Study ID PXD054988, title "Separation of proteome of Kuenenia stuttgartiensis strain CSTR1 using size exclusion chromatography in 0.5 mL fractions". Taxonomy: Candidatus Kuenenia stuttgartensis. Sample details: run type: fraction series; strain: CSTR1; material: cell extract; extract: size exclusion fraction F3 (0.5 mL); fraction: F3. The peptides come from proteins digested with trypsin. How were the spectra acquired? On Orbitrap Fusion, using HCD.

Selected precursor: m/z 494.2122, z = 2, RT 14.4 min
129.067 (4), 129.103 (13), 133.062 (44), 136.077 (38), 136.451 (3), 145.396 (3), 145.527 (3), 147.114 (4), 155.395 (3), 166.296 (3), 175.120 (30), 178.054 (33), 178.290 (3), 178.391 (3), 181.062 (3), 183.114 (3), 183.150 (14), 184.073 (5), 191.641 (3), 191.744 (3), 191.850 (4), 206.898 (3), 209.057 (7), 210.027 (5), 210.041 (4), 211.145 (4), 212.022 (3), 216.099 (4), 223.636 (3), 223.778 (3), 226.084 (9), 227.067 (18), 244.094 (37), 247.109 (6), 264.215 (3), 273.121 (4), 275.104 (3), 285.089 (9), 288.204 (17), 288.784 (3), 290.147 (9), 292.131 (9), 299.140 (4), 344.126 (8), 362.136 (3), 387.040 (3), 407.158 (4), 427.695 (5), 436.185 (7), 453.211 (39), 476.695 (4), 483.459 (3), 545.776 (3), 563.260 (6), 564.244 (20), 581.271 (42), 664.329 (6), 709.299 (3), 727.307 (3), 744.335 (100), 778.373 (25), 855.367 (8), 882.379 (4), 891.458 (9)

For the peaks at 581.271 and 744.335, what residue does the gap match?
Delta = 163.064; match: tyrosine (Y) (residue mass 163.063).

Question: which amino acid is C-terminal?
Residue: arginine (R).

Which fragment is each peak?
136.077 [immonium Y]; 175.120 [y1]; 216.099 [a2]; 226.084 [b2-H2O]; 227.067 [b2-NH3]; 244.094 [b2]; 273.121 [y2-NH3]; 290.147 [y2]; 292.131 [int(QY)]; 407.158 [b3]; 427.695 [y6-H2O^2+]; 436.185 [y3-NH3]; 453.211 [y3]; 563.260 [y4-H2O]; 564.244 [y4-NH3]; 581.271 [y4]; 727.307 [y5-NH3]; 744.335 [y5]; 855.367 [y6-NH3]

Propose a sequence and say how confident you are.
DQYQYDR 99%